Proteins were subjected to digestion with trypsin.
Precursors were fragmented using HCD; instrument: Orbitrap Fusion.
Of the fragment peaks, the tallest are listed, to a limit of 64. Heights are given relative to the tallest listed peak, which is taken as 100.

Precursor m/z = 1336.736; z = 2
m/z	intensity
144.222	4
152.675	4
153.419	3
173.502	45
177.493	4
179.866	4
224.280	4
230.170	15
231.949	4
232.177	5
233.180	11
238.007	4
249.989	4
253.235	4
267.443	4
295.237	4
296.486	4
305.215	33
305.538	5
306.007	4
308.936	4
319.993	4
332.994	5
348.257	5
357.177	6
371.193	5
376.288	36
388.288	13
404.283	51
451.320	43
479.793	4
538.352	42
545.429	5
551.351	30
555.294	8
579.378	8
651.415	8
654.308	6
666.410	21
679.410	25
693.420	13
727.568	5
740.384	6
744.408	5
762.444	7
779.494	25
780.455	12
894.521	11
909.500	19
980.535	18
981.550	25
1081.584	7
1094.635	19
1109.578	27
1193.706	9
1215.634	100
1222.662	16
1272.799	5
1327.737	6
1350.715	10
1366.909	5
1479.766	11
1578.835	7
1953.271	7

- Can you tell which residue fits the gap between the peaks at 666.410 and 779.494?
  The match is leucine or isoleucine (L/I): gap 113.084, residue mass 113.084.

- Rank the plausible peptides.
  [+304.2071]-VFQTEAELQEVISDLQSK[+304.2071]
Probability correct: 99%
Not ruled out: n/a

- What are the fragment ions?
  m/z 305.22: intact tag
m/z 357.18: int. QEV
m/z 371.19: int. ELQ
m/z 376.29: a1+
m/z 404.28: b1+
m/z 451.32: y1+
m/z 538.35: y2+
m/z 551.35: b2+
m/z 651.42: a3+
m/z 666.41: y3+
m/z 679.41: b3+
m/z 762.44: b4-H2O+
m/z 779.49: y4+
m/z 780.46: b4+
m/z 894.52: y5+
m/z 909.50: b5+
m/z 980.54: b6+
m/z 981.55: y6+
m/z 1081.58: a7+
m/z 1094.64: y7+
m/z 1109.58: b7+
m/z 1193.71: y8+
m/z 1222.66: b8+
m/z 1327.74: precursor-H2O++
m/z 1350.72: b9+
m/z 1479.77: b10+
m/z 1578.84: b11+

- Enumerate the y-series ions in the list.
  y1, y2, y3, y4, y5, y6, y7 and y8.